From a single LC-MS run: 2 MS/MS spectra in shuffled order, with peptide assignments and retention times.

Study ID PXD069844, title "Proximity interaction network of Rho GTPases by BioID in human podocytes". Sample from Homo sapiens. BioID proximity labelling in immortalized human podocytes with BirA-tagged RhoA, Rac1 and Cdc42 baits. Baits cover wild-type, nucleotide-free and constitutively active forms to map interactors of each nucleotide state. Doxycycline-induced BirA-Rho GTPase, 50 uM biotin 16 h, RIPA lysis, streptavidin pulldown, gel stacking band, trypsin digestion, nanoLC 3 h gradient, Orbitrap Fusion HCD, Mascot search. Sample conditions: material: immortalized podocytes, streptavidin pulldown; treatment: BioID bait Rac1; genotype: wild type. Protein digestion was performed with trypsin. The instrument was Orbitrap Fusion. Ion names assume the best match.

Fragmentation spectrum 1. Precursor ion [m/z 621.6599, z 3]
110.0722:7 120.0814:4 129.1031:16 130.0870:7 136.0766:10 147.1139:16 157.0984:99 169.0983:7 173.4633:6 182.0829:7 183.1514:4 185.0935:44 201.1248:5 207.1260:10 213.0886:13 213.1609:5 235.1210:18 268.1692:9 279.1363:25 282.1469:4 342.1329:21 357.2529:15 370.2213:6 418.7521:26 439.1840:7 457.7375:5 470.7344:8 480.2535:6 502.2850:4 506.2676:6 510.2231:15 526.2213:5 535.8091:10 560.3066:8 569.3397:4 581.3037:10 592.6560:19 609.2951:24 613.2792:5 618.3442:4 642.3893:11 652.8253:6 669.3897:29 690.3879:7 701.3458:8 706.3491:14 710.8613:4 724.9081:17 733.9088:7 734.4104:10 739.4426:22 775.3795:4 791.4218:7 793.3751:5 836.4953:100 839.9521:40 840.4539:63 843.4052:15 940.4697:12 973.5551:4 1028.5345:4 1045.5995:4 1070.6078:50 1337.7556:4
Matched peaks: 147.1139: y1, 357.2529: y3, 642.3893: y6, 739.4426: y7, 370.2213: y7²⁺, 836.4953: y8, 418.7521: y8²⁺, 973.5551: y9, 1070.6078: y10, 535.8091: y10²⁺, 1337.7556: y13, 669.3897: y13²⁺, 733.9088: y14²⁺, 791.4218: y15²⁺, 839.9521: y16²⁺, 560.3066: y16³⁺, 592.6560: y17³⁺, 185.0935: b2, 282.1469: b3, 526.2213: b5, 793.3751: b8, 129.1031: y1-H2O, 130.0870: y1-NH3, 724.9081: y14-H2O²⁺, 157.0984: a2, 169.0983: PA internal, 207.1260: PH-CO internal, 213.0886: PD internal, 235.1210: PH internal, 268.1692: PAV internal, 342.1329: PDQ[Deamidated] internal, 439.1840: PPDQ[Deamidated] internal, 502.2850: PAVPH internal, 510.2231: PDQ[Deamidated]PA internal, 609.2951: PDQ[Deamidated]PAV internal, 110.0722: imm. H, 734.4104: y14²⁺ 13C, 840.4539: y16²⁺ 13C
Top hit: SPPDQ[Deamidated]PAVPHPPPSTPIK - 0.99
Eluted at 69.5 min

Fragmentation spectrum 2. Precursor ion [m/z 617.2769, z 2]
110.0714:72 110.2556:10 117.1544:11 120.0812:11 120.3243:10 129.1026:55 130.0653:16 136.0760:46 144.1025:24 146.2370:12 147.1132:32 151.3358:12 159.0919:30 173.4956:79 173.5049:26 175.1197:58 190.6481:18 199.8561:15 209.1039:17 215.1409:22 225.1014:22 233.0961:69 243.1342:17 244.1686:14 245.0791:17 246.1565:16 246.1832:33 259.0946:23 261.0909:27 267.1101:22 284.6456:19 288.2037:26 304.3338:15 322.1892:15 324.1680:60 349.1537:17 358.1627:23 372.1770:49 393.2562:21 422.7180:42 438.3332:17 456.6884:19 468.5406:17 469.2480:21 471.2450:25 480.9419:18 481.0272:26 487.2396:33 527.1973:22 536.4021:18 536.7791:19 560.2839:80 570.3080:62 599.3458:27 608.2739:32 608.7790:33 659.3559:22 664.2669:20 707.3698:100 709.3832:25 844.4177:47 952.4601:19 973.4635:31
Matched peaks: 175.1197: y1, 322.1892: y2, 469.2480: y3, 570.3080: y4, 707.3698: y5, 844.4177: y6, 422.7180: y6²⁺, 973.4635: y7, 487.2396: y7²⁺, 536.7791: y8²⁺, 261.0909: b2, 527.1973: b4, 664.2669: b5, 456.6884: b7²⁺, 233.0961: a2, 608.2739: precursor-H2O²⁺, 608.7790: precursor-NH3²⁺, 110.0714: imm. H, 120.0812: imm. F
Top hit: C[Carboxymethyl]VEHHTFFR - 0.99
Eluted at 61.2 min